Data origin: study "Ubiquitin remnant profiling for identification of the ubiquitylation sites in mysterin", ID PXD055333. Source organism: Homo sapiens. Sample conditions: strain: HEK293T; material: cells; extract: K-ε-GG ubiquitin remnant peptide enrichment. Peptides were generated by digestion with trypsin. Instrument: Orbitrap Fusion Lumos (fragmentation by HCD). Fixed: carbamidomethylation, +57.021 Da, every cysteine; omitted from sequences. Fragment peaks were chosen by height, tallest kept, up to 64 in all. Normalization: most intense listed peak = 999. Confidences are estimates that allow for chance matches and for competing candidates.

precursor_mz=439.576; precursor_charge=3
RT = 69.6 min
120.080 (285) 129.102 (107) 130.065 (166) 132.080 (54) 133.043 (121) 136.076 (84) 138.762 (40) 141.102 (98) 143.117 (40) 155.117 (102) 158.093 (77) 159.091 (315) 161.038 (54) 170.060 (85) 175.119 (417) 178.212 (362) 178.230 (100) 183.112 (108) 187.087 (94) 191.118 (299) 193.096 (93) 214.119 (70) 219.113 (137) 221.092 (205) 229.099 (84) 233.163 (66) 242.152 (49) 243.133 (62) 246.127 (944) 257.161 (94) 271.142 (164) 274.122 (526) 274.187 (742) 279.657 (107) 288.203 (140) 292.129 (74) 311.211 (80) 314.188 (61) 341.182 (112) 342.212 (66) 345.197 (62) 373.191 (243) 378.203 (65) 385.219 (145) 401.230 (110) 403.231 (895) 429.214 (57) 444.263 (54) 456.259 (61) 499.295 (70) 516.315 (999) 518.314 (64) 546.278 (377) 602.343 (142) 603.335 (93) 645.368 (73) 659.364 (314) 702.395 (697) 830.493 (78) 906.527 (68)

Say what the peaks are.
175.119 y1, 274.187 y2, 403.231 y3, 516.315 y4, 702.395 y5, 274.122 b2, 373.191 b3, 158.093 y1-NH3, 257.161 y2-NH3, 385.219 y3-H2O, 133.043 a1, 246.127 a2, 345.197 a3, 243.133 internal-LE, 342.212 internal-VK[GG], 429.214 internal-WLE, 159.091 imm. W

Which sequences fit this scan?
1. CLVK[GG]WLEVR (0.99)

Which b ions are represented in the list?
b2 and b3.

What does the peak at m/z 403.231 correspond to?
Ion: y3. m/z: 403.231. Corresponds to the last 3 residues (EVR), charge 1+.

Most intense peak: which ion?
Assignment for m/z 516.315: y4, i.e. the last 4 residues (LEVR), charge 1+.

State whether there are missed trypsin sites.
No, none.